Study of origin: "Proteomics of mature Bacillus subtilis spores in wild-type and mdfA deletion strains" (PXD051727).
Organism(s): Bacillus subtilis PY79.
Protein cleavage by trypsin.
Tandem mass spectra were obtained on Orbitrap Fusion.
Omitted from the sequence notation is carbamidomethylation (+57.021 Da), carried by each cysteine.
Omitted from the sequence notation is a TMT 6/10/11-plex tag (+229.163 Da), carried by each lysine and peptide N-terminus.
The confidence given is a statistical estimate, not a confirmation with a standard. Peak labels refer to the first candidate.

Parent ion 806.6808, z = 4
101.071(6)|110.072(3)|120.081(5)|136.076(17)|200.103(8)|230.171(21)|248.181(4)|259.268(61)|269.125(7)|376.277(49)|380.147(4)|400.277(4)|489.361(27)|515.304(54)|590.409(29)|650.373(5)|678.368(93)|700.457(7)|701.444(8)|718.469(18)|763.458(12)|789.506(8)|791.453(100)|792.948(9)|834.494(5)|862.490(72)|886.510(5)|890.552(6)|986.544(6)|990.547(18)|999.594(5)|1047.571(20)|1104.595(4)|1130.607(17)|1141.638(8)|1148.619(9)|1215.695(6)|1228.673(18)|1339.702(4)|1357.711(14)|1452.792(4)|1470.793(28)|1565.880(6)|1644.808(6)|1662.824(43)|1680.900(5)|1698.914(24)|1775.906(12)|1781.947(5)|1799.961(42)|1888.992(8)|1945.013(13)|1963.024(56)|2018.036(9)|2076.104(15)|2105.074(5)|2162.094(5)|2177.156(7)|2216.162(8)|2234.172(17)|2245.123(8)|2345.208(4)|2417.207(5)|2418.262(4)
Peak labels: 376.277 is y(1)+, 489.361 is y(2)+, 590.409 is y(3)+, 718.469 is y(4)+, 789.506 is y(5)+, 890.552 is y(6)+, 1698.914 is y(14)+, 1799.961 is y(15)+, 1963.024 is y(16)+, 2076.104 is y(17)+, 2177.156 is y(18)+, 2234.172 is y(19)+, 400.277 is b(2)+, 515.304 is b(3)+, 678.368 is b(4)+, 791.453 is b(5)+, 862.490 is b(6)+, 990.547 is b(7)+, 1047.571 is b(8)+, 1148.619 is b(9)+, 1662.824 is b(13)+, 1775.906 is b(14)+, 1888.992 is b(15)+, 2018.036 is b(16)+, 2105.074 is b(17)+, 2162.094 is b(18)+, 700.457 is y(4)-H2O+, 701.444 is y(4)-NH3+, 1680.900 is y(14)-H2O+, 1781.947 is y(15)-H2O+, 1945.013 is y(16)-H2O+, 2216.162 is y(19)-H2O+, 2345.208 is y(20)-NH3+, 1130.607 is b(9)-H2O+, 1644.808 is b(13)-H2O+, 2245.123 is b(19)-H2O+, 2417.207 is b(21)-H2O+, 650.373 is a(4)+, 763.458 is a(5)+, 834.494 is a(6)+, 200.103 is AQ internal, 101.071 is imm. Q, 136.076 is imm. Y, 230.171 is cleaved tag
Suggested sequence: GIDYLAQGTLYTDIIESGTATAQTIK plus a sodium ion in place of a proton (+21.982 Da), site not determined
Est. probability: 90%
Source protein: GMP synthase [glutamine-hydrolyzing] (guaA, P29727) | Residues: 319-344 | Taxon: Bacillus subtilis